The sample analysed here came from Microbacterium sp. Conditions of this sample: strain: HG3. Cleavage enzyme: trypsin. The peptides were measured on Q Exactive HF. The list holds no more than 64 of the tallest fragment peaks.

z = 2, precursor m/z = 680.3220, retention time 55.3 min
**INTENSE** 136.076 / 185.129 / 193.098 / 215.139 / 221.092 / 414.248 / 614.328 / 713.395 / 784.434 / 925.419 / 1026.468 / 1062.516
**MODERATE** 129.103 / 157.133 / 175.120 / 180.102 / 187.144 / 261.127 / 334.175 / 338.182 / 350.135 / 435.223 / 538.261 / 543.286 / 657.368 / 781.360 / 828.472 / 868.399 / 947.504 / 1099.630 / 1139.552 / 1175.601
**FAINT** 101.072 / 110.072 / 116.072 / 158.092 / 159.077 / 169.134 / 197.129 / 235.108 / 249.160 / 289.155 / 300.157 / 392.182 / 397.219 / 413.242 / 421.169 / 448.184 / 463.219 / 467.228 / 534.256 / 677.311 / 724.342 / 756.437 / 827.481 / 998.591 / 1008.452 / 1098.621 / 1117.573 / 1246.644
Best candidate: GYITGSGWAEYR (85%); else GYLTGSGWAEYR (10%)
Leucine and isoleucine cannot be told apart here.
Monoisotopic mass: 1358.6255 Da
Explained intensity: 55%
Peak assignments (top candidate):
1026.47  y9
925.42  y8
193.10  a2
221.09  b2
136.08  imm Y
215.14  internal IT
781.36  y6
338.18  y2
175.12  y1
868.40  y7
1139.55  y10
435.22  b4
538.26  y4
334.18  b3
187.14  internal IT-CO
724.34  y5
463.22  y8^2
467.23  y3
197.13  internal IT-H2O
159.08  internal TG
1008.45  y9-H2O
158.09  y1-NH3
Apparently also in the isolation window: IAIDYAVAEPAAR/2 at m/z 680.37, with b2 185.13, b4 413.24, y4 414.25, y5 543.29, y6 614.33, y7 713.40, y8 784.43, y11 1175.60, y12 1246.64